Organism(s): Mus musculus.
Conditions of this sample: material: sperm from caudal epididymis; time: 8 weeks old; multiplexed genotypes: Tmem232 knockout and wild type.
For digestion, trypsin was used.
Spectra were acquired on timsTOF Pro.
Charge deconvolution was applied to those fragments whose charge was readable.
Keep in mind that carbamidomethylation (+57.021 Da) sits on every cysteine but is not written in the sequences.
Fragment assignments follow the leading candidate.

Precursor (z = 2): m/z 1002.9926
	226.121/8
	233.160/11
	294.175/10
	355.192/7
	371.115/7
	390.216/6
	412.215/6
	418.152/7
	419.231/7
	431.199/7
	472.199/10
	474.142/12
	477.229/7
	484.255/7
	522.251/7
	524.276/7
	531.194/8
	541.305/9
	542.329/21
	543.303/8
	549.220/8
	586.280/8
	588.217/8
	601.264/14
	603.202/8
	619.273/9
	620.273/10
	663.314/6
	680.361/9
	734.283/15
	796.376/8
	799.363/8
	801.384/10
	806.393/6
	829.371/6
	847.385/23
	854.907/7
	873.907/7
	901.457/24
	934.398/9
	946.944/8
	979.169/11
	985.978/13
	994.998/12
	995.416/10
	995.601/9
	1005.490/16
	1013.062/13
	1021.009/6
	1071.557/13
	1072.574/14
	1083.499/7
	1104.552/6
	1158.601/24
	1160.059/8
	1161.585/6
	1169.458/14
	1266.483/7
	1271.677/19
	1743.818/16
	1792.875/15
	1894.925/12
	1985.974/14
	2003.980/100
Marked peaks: b5 (474.142), b11-H2O^2 (586.280), b15^2 (796.376), y8-NH3 (799.363), b8-H2O (829.371), b8 (847.385), b9 (934.398), y10 (1071.557), y11 (1158.601), y12 (1271.677)
First choice: GDDEGIFISRVSEEGPAAR (90%)
Modified residues: none
Share of listed intensity explained: 17%
Cleavages seen: 5 of 18
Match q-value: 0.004
Measured neutral mass: 2003.971 Da
Order not fixed by the main ion series: G1-G5, I6-F7, R10-G15, P16-R19